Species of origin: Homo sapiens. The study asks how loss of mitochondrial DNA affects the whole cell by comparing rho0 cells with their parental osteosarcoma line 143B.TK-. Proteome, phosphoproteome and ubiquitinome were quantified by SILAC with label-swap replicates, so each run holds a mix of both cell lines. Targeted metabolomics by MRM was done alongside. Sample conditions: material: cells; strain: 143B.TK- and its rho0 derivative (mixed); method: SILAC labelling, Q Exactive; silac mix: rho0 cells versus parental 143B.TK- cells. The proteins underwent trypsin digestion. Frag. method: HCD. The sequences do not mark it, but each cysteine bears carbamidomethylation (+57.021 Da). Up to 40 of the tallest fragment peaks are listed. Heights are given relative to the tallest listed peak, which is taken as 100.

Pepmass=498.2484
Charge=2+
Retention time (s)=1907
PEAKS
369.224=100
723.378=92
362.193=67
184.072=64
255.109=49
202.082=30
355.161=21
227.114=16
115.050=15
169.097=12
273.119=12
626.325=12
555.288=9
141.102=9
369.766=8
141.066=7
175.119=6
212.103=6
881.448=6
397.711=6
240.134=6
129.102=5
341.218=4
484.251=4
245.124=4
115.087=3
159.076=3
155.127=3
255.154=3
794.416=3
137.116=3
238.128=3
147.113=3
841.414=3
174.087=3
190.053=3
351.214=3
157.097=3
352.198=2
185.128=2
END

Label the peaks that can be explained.
y1 +R 175.119; y3 +PP 369.224; y4 +D 484.251; y5 +A 555.288; y6 +A 626.325; y7 +P 723.378; y7^2+ 362.193; y8 +A 794.416; y8^2+ 397.711; y9 +S 881.448; b1 +[+43.0058]-A 115.050; b2 +S 202.082; b3 +A 273.119; y3-H2O 351.214; y3-NH3 352.198; b2-H2O 184.072; b3-H2O 255.109; a2 174.087; a3 245.124; int SA-H2O 141.066; int AP-CO 141.102; int SA 159.076; int AP 169.097; int APA 240.134; int PAAD 355.161

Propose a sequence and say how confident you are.
  [+43.0058]-ASAPAADPPR (0.99)

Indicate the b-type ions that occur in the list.
b1, b2 and b3.

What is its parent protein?
PDZ and LIM domain protein 7 (PDLIM7, Q9NR12), residues 94 to 103.